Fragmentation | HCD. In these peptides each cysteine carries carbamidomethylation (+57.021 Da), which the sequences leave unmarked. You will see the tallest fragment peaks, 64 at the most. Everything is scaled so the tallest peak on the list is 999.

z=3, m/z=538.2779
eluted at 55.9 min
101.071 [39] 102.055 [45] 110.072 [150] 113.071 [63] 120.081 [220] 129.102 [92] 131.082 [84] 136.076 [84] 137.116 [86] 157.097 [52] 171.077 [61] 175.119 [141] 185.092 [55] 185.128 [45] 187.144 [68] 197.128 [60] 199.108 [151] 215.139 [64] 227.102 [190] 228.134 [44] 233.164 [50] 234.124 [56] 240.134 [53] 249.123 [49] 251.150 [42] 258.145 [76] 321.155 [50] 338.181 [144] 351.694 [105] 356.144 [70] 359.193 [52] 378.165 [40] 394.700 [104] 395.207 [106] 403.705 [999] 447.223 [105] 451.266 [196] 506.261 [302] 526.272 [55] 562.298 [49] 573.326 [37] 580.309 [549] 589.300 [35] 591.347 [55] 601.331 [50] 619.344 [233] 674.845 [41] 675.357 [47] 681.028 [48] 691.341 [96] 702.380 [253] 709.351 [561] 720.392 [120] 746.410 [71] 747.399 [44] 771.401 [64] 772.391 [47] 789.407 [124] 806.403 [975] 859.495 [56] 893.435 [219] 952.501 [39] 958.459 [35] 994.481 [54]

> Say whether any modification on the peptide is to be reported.
Negative.

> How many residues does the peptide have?
13 residues in total.

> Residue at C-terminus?
Arginine, R.

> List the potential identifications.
{"KETFLTSPEELYR": "firm"}

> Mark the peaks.
403.705 -> y6^2+, 806.403 -> y6, 709.351 -> y5, 580.309 -> y4, 506.261 -> b4, 702.380 -> b6-H2O, 619.344 -> b5, 120.081 -> Imm-F, 893.435 -> y7, 451.266 -> y3, 227.102 -> int. PE, 199.108 -> int. PE-CO, 338.181 -> y2, 175.119 -> y1, 789.407 -> b7-H2O, 720.392 -> b6, 395.207 -> b7-H2O^2+, 447.223 -> y7^2+, 351.694 -> b6-H2O^2+, 394.700 -> y6-H2O^2+, 691.341 -> y5-H2O, 136.076 -> Imm-Y, 258.145 -> b2, 356.144 -> int. PEE, 187.144 -> int. LT-CO, 215.139 -> int. LT, 197.128 -> int. LT-H2O, 591.347 -> a5, 185.092 -> int. SP, 994.481 -> y8, 240.134 -> b2-H2O, 359.193 -> b3, 157.097 -> int. SP-CO, 321.155 -> y2-NH3, 601.331 -> b5-H2O, 562.298 -> y4-H2O, 249.123 -> int. TF, 102.055 -> Imm-E, 378.165 -> int. ETF